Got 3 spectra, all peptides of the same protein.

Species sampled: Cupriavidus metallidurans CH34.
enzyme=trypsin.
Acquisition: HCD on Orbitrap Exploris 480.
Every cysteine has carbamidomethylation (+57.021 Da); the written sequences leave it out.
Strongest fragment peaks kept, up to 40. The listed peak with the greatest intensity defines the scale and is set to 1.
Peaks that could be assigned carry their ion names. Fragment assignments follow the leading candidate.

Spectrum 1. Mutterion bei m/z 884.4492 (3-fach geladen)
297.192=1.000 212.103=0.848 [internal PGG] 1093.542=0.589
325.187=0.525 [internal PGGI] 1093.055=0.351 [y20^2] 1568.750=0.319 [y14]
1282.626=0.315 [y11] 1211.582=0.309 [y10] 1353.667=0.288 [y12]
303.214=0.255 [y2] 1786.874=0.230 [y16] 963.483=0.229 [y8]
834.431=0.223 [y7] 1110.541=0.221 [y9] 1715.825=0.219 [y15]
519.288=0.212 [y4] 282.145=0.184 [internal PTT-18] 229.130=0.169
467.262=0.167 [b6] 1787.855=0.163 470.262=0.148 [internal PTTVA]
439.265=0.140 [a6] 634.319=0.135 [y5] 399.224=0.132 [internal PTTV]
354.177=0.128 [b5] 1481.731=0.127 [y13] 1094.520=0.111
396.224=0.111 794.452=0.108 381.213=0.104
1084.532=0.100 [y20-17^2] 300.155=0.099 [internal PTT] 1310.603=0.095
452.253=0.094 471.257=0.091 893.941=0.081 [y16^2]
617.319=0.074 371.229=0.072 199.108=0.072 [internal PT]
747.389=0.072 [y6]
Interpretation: AAPGGIPTTVAFSQAATFESLDTDRK (99%)

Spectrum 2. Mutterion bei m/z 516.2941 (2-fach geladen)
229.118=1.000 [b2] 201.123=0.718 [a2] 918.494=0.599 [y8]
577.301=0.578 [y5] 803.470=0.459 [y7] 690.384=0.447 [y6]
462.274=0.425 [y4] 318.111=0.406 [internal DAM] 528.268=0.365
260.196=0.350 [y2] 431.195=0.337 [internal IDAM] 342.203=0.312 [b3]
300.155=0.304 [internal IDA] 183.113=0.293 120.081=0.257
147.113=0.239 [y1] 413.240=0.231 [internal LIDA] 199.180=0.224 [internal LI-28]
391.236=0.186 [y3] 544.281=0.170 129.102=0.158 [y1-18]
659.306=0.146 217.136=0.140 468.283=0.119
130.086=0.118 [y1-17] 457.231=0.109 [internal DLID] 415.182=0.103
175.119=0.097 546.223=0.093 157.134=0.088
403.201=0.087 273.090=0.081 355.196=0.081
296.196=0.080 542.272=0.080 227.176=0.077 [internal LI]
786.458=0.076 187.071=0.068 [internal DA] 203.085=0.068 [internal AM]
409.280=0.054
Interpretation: IDLIDAMIK (99%)

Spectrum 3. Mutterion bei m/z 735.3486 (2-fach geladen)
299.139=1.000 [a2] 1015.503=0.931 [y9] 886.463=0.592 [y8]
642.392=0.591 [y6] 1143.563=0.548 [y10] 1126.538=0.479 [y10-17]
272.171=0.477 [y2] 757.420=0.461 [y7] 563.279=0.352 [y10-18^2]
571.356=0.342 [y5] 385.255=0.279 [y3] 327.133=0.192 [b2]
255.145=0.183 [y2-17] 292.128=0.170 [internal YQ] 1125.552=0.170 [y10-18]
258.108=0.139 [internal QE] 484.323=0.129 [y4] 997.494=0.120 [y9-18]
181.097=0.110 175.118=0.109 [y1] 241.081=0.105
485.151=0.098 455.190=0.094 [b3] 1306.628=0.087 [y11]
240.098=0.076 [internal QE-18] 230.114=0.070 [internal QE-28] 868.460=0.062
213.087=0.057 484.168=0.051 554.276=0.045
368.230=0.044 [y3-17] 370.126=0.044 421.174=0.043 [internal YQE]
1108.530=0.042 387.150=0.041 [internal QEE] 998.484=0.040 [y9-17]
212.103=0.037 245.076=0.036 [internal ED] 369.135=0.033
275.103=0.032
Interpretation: YYQEEDASVLPR (99%)

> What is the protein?
Dihydroxy-acid dehydratase (ilvD, Q1LEH9).

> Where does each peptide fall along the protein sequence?
IDLIDAMIK (165-173), YYQEEDASVLPR (249-260), AAPGGIPTTVAFSQAATFESLDTDRK (383-408).

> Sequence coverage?
Sequence coverage is 8% (47 of 620 residues).